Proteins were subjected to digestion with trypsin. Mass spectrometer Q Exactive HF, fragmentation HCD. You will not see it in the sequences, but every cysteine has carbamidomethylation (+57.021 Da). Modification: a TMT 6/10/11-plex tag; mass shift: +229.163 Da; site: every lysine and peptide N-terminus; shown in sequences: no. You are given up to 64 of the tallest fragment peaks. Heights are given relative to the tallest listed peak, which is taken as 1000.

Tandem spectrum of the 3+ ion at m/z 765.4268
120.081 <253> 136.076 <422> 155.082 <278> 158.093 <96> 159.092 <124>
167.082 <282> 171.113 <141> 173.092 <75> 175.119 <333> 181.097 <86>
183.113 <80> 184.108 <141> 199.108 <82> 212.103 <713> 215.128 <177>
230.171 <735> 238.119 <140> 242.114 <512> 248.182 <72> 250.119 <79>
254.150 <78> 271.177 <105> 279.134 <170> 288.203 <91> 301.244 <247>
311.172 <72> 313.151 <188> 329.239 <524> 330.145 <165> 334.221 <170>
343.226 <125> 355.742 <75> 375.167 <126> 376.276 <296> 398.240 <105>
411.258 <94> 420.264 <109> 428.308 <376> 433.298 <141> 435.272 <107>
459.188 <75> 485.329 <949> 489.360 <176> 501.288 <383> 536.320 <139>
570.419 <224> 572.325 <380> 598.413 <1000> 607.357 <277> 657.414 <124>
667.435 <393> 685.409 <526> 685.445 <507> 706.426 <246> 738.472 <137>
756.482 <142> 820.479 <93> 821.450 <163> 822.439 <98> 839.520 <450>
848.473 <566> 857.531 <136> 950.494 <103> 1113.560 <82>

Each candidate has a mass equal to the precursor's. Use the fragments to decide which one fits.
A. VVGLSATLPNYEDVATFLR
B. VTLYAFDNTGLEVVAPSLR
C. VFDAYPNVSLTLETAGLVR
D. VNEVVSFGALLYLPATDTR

Final answer: A, VVGLSATLPNYEDVATFLR. The b and y ion matches total 16 for A, 4 for B, 2 for C and 3 for D.

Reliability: 99%
Fragment assignments:
175.119  y1
288.203  y2
435.272  y3
536.320  y4
607.357  y5
706.426  y6
821.450  y7
950.494  y8
1113.560  y9
329.239  b1
428.308  b2
485.329  b3
598.413  b4
685.445  b5
756.482  b6
857.531  b7
158.093  y1-NH3
271.177  y2-NH3
667.435  b5-H2O
738.472  b6-H2O
839.520  b7-H2O
301.244  a1
570.419  a4
155.082  internal AT-H2O
171.113  internal GL
173.092  internal AT
184.108  internal PN-CO
212.103  internal PN
375.167  internal PNY
120.081  imm. F
136.076  imm. Y
230.171  whole tag